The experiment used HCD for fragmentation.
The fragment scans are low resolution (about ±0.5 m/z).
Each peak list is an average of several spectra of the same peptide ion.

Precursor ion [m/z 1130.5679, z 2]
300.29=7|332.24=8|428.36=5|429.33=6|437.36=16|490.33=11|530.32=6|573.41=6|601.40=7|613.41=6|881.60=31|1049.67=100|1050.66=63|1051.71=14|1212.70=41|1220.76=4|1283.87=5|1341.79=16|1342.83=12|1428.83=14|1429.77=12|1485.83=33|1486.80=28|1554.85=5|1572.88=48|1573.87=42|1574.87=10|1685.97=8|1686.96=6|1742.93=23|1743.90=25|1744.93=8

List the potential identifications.
AFADIGLSGSEYPAPYAIVYR (confidence 99%)

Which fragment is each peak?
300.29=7 unassigned|332.24=8 unassigned|428.36=5 unassigned|429.33=6 unassigned|437.36=16 y3|490.33=11 a5|530.32=6 unassigned|573.41=6 unassigned|601.40=7 unassigned|613.41=6 unassigned|881.60=31 y7|1049.67=100 y9|1050.66=63 y9 isotope|1051.71=14 unassigned|1212.70=41 y10|1220.76=4 unassigned|1283.87=5 unassigned|1341.79=16 y11|1342.83=12 y11 isotope|1428.83=14 y12|1429.77=12 y12 isotope|1485.83=33 y13|1486.80=28 y13 isotope|1554.85=5 y14-H2O|1572.88=48 y14|1573.87=42 y14 isotope|1574.87=10 unassigned|1685.97=8 y15|1686.96=6 y15 isotope|1742.93=23 y16|1743.90=25 y16 isotope|1744.93=8 unassigned